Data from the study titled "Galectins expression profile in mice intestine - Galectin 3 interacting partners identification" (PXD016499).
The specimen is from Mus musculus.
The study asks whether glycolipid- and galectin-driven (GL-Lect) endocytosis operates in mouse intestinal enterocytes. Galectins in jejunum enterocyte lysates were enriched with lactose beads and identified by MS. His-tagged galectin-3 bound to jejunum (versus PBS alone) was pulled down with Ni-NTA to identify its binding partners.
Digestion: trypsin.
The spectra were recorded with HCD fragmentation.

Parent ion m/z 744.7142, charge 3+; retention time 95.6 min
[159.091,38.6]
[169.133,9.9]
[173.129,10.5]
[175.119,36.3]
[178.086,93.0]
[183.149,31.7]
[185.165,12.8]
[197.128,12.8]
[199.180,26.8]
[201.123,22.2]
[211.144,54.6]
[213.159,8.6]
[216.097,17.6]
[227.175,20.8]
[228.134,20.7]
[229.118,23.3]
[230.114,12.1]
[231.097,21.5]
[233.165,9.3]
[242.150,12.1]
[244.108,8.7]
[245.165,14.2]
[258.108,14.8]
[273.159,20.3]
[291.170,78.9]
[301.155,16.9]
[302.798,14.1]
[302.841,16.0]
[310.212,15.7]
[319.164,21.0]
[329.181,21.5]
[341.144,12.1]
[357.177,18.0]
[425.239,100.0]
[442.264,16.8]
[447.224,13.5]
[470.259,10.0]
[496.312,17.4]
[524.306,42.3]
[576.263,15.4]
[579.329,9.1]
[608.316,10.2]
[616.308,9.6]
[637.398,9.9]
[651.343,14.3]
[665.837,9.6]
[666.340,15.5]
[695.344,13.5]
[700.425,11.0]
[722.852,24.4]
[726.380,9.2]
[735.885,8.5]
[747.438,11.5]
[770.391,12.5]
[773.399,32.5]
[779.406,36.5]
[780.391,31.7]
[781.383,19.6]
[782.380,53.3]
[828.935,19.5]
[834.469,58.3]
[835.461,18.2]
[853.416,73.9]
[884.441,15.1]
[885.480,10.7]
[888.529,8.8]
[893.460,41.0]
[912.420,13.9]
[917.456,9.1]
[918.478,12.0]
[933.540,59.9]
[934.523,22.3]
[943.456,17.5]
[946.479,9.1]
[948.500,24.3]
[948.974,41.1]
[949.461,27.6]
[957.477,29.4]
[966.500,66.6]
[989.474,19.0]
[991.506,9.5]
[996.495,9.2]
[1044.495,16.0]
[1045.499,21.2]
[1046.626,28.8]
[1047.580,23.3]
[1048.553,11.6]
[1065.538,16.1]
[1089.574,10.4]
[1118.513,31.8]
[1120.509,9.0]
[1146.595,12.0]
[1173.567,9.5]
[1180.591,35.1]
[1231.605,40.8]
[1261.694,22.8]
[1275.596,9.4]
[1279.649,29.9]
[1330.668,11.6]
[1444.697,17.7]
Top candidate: [Acetyl]-YLQEVINVLETDGHFREK
Est. probability: 70%
Close rivals: another sequence or form, probability 30%
Measured neutral mass: 2231.121 Da
Assigned peaks:
a1 178.086
a2 291.170
b2-H2O 301.155
b2 319.164
int. QEV 357.177
b3 447.224
int. LQEV 470.259
b4 576.263
y4 579.329
y10^2 616.308
y11^2 665.837
y11^2+i 666.340
y12^2 722.852
y13-H2O^2 770.391
y6 773.399
y13^2 779.406
y14^2 828.935
b7-H2O 884.441
y15^2 893.460
y16-H2O^2 948.500
y16-NH3^2 948.974
y16^2 957.477
y8 989.474
y9 1118.513
y10 1231.605
y11 1330.668
y12 1444.697